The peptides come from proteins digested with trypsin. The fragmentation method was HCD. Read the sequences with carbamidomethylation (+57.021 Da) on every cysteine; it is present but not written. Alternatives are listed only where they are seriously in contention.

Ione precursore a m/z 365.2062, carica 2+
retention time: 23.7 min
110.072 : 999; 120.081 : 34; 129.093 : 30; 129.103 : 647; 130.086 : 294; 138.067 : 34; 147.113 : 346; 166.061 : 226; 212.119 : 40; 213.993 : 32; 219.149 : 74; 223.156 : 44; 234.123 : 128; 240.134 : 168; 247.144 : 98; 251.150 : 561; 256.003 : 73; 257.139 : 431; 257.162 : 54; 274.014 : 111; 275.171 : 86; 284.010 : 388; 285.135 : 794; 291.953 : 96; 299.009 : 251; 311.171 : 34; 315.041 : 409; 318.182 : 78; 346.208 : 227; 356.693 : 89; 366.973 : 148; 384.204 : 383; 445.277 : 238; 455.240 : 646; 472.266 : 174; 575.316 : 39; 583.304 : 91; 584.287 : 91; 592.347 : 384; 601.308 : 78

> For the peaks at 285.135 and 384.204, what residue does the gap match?
They sit 99.069 apart, and that matches valine (V) (residue mass 99.068).

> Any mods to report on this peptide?
No modifications to list.

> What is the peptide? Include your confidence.
HFVAQK (almost certain)

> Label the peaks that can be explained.
y(1) 147.113, y(2) 275.171, y(3) 346.208, y(4) 445.277, y(5) 592.347, b(2) 285.135, b(3) 384.204, b(4) 455.240, b(5) 583.304, y(1)-H2O 129.103, y(1)-NH3 130.086, y(2)-H2O 257.162, y(5)-NH3 575.316, a(2) 257.139, prec-NH3^2 356.693, internal FV-CO 219.149, internal FV 247.144, internal FVA 318.182, immonium H 110.072, immonium F 120.081

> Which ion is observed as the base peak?
The ion at m/z 110.072 is immonium H, corresponding to the immonium ion of histidine.

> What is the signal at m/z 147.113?
Identity of m/z 147.113: y(1) - the last residue (K), charge 1+.

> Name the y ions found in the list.
y1, y2, y3, y4 and y5.

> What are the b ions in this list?
b2, b3, b4 and b5.